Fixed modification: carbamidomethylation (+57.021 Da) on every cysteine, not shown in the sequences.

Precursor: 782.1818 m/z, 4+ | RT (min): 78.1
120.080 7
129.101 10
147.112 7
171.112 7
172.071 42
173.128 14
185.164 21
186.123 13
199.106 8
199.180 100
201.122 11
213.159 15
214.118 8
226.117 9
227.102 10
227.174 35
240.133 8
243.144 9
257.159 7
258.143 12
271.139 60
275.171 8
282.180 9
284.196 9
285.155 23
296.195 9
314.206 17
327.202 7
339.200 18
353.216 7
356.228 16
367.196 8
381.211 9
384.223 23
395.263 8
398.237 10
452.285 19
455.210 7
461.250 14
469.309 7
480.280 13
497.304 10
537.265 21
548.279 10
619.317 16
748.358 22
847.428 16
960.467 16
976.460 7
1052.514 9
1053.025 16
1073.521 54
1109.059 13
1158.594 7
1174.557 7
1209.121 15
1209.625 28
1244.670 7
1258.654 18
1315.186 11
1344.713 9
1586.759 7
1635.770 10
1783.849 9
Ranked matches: {"LLGNVLVTVLAIHFGKEFTPEVQ[Deamidated]ASWQK": 0.99}
PTMs: deamidation on Q23; Formula: C147H229N35O40; Intensity explained: 86%; Backbone bonds with an ion: 21 of 27; Neutral mass: 3124.698 Da
What each peak is:
m/z 120.08: immonium F
m/z 129.10: y1-H2O
m/z 147.11: y1
m/z 171.11: internal LG
m/z 172.07: internal GN
m/z 173.13: internal VT-CO
m/z 185.16: internal VL-CO
m/z 186.12: internal GK
m/z 199.11: internal TP
m/z 199.18: a2
m/z 201.12: internal VT
m/z 213.16: internal VL
m/z 214.12: internal NV
m/z 227.10: internal PE
m/z 227.17: b2
m/z 257.16: y2-H2O
m/z 258.14: y2-NH3
m/z 271.14: internal GNV
m/z 275.17: y2
m/z 284.20: b3
m/z 285.16: internal LGN
m/z 296.20: internal LVT-H2O
m/z 314.21: internal LVT
m/z 327.20: internal NVL
m/z 381.21: b4-NH3
m/z 384.22: internal LGNV
m/z 398.24: b4
m/z 455.21: internal PEVQ[Deamidated]
m/z 461.25: y3
m/z 469.31: a5
m/z 480.28: b5-NH3
m/z 497.30: b5
m/z 537.27: y9 2+
m/z 548.28: y4
m/z 619.32: y5
m/z 748.36: y6
m/z 847.43: y7
m/z 960.47: y16 2+
m/z 976.46: y8
m/z 1052.51: y18 2+
m/z 1053.03: y18 2+ M+1
m/z 1073.52: y9
m/z 1109.06: y19 2+
m/z 1158.59: y20 2+
m/z 1174.56: y10
m/z 1209.12: y21 2+
m/z 1209.63: y21 2+ M+1
m/z 1258.65: y22 2+
m/z 1315.19: y23 2+
m/z 1635.77: y14

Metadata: Organism: Homo sapiens. Sample conditions: clinical group: histologically normal; time: fetal; material: testis; extract: basic reversed-phase peptide fractionation; method: basic reversed-phase fractionation, LTQ Orbitrap Elite; fraction: 04. Proteolysis was carried out with trypsin. How were the ions fragmented? By HCD.